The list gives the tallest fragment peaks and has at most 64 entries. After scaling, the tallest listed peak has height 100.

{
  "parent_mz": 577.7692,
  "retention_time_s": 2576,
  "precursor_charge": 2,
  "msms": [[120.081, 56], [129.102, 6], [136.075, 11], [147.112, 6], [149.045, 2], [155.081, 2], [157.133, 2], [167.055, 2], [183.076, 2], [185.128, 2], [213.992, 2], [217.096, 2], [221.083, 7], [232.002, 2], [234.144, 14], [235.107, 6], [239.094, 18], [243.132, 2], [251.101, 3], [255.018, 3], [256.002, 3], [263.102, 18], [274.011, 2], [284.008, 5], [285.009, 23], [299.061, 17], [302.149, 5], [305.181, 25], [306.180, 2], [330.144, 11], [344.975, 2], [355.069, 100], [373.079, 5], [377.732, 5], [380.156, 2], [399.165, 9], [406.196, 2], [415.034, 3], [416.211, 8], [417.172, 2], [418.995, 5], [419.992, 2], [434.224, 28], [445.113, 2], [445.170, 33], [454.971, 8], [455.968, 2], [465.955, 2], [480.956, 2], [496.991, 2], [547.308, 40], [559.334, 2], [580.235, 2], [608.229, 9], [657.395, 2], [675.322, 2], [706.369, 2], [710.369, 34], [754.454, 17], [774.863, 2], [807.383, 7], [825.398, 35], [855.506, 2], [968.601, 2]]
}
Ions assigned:
ion	m/z
y(1) +K	147.112
y(2) +S	234.144
y(3) +A	305.181
y(4) +E	434.224
y(5) +L	547.308
y(6) +Y	710.369
y(7) +D	825.398
b(2) +(pyro)-QA	183.076
b(3) +F	330.144
b(4) +D	445.170
b(5) +Y	608.229
y(1)-H2O	129.102
y(4)-H2O	416.211
y(7)-H2O	807.383
a(2)	155.081
a(3)	302.149
a(5)	580.235
int. FD-CO	235.107
int. LE	243.132
int. FD	263.102
int. YLE	406.196
immonium F	120.081
immonium Y	136.075
Candidates:
#1 (pyro)-QAFDYLEASK	very strong, 99%
Modified residues: cyclisation to pyroglutamate on the N-terminus
Monoisotopic mass: 1153.5292 Da
Backbone bonds with an ion: 8 of 9
Measured neutral mass: 1153.524 Da

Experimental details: Material from Homo sapiens was analysed. Spectra were acquired by HCD fragmentation.